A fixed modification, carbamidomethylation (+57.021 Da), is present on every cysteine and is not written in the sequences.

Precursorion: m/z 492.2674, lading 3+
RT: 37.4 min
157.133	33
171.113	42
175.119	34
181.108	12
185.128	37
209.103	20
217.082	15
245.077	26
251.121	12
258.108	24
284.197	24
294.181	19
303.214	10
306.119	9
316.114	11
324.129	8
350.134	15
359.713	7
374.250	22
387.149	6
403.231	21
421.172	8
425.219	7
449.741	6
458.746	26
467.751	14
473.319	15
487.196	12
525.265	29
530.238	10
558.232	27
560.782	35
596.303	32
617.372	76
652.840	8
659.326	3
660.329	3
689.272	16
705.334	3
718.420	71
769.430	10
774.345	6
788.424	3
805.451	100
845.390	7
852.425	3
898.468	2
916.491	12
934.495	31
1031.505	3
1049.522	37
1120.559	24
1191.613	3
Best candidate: GILAADESTGSVAKR (99%)
Chemical formula: C61H107N19O23
Monoisotopic mass: 1473.7787 Da
Bonds covered: 12 of 14
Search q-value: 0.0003
Measured neutral mass: 1473.780 Da
Fragment assignments:
805.451,y8
617.372,y6
718.420,y7
171.113,b2
1049.522,y10
185.128,internal-LA
560.782,y11²⁺
175.119,y1
157.133,internal-LA-CO
596.303,y12²⁺
934.495,y9
525.265,y10²⁺
245.077,internal-DE
458.746,y9-H2O²⁺
284.197,b3
1120.559,y11
258.108,internal-AAD
374.250,y3
403.231,y8²⁺
473.319,y4
217.082,internal-ES
467.751,y9²⁺
916.491,y9-H2O
316.114,internal-ADE
303.214,y2
652.840,y13²⁺
359.713,y7²⁺
387.149,internal-AADE
788.424,y8-NH3
1031.505,y10-H2O
Probably mixed in: HADYAMFK/2 at m/z 491.73, with b2 209.103, y2 294.181, b3 324.129, y3 425.219, b4 487.196, b5 558.232, y5 659.326, b6 689.272, y6 774.345, y7 845.390

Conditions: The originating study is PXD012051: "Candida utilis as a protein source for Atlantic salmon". Taxon: Salmo salar. Digested with trypsin. Instrument of acquisition: Q Exactive.